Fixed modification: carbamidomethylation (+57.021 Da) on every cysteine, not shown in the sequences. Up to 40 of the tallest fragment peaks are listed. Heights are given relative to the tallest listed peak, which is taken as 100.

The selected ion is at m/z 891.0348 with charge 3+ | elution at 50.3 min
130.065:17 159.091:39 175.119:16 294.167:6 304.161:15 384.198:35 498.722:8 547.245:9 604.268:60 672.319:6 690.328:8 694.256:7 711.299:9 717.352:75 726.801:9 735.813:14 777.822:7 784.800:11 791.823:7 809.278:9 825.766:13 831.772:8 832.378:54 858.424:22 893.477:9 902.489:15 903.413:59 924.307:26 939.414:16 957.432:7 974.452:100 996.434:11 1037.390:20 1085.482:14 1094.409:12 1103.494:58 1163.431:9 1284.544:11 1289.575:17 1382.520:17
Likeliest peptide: RSAS[Phospho]PDDDLGSSNWEAADLGNEER
Reliability: 80%
Also possible: RS[Phospho]ASPDDDLGSSNWEAADLGNEER, 15%
From protein: Small acidic protein (SMAP, O00193)
Organism: Homo sapiens
Peak identities under the best match: y9+ 974.452, y6+ 717.352, y5+ 604.268, y8+ 903.413, y10+ 1103.494, y7+ 832.378, Imm-W 159.091, b4-H3PO4+ 384.198, b8+ 924.307, b9+ 1037.390, b13+ 1382.520, y11+ 1289.575, y1+ 175.119, b9-H3PO4+ 939.414, y2+ 304.161, b14-H3PO4++ 735.813, y10-H2O+ 1085.482, b10+ 1094.409, b10-H3PO4+ 996.434, b13-H3PO4+ 1284.544, b14++ 784.800, b11-H2O+ 1163.431, y4+ 547.245, b7-H3PO4+ 711.299, b7+ 809.278, b10-H3PO4++ 498.722, b6+ 694.256, y9-NH3+ 957.432

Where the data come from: The sample was prepared from Homo sapiens. The sample: material: cancer cell line. For digestion, trypsin was used. The measurements were made on Q Exactive Plus.